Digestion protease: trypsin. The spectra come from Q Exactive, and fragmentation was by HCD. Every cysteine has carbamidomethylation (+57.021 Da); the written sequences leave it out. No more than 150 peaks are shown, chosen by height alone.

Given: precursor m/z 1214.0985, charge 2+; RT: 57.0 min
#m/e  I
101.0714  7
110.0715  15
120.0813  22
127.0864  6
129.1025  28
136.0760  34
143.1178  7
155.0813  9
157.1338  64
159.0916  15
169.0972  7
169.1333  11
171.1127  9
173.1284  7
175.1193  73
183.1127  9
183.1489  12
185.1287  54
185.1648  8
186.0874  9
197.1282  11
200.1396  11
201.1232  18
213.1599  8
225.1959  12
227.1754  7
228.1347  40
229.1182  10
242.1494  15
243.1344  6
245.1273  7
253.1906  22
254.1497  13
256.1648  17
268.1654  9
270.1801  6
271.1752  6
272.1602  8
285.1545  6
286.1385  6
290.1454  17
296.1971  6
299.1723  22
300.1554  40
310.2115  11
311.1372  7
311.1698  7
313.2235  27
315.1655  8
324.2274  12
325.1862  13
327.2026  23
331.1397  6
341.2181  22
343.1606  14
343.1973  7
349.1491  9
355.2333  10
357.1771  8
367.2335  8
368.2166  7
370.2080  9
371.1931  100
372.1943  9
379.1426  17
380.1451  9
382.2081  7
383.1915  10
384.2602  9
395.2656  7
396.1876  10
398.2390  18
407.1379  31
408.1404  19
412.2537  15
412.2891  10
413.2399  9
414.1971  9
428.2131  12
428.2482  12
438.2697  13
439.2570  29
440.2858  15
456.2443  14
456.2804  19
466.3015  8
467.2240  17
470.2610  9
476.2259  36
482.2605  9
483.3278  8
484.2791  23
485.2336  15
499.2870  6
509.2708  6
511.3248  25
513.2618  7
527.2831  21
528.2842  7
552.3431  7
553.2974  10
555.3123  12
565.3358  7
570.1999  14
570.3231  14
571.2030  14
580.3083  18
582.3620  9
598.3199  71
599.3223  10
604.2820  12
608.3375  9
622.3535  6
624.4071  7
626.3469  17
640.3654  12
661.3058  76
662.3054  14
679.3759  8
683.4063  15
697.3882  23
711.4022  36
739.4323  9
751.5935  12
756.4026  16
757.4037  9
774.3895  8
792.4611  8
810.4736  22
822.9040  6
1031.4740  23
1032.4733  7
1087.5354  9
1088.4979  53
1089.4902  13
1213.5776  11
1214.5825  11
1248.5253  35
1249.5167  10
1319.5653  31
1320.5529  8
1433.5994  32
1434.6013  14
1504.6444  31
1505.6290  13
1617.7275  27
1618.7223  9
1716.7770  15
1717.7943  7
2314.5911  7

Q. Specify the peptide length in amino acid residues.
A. Length: 23 residues.

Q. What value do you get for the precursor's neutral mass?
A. Result 2426.182 Da; calc: (m/z − 1.00728) × 2.

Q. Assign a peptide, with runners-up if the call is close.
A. ALADIGGIVLANACGPCIGQWDR (confidence 0.99)

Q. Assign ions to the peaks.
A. Imm-Q = 101.0714 | internal-GP-CO = 127.0864 | internal-IG-CO = 143.1178 | internal-GP = 155.0813 | a2 = 157.1338 | Imm-W = 159.0916 | internal-IG = 171.1127 | y1 = 175.1193 | b2 = 185.1287 | internal-IV-CO = 185.1648 | internal-AN = 186.0874 | internal-DI-CO = 201.1232 | internal-IV = 213.1599 | internal-IGG = 228.1347 | internal-DI = 229.1182 | b3 = 256.1648 | internal-GIV = 270.1801 | internal-DIG = 286.1385 | y2 = 290.1454 | internal-LAN = 299.1723 | internal-LAD = 300.1554 | internal-GGIV = 327.2026 | internal-IGGI = 341.2181 | internal-DIGG = 343.1606 | a4 = 343.1973 | internal-ADIG = 357.1771 | internal-LANA = 370.2080 | b4 = 371.1931 | b4+i = 372.1943 | internal-VLAN = 398.2390 | internal-LADI = 413.2399 | a5 = 456.2804 | y3 = 476.2259 | b5 = 484.2791 | a7 = 570.3231 | b7-H2O = 580.3083 | b7 = 598.3199 | b7+i = 599.3223 | y4 = 604.2820 | y5 = 661.3058 | y5+i = 662.3054 | a8 = 683.4063 | b8 = 711.4022 | y6 = 774.3895 | b9-H2O = 792.4611 | b9 = 810.4736 | y8 = 1031.4740 | y8+i = 1032.4733 | y9 = 1088.4979 | y10 = 1248.5253 | y11 = 1319.5653 | y12 = 1433.5994 | y12+i = 1434.6013 | y13 = 1504.6444 | y14 = 1617.7275 | y14+i = 1618.7223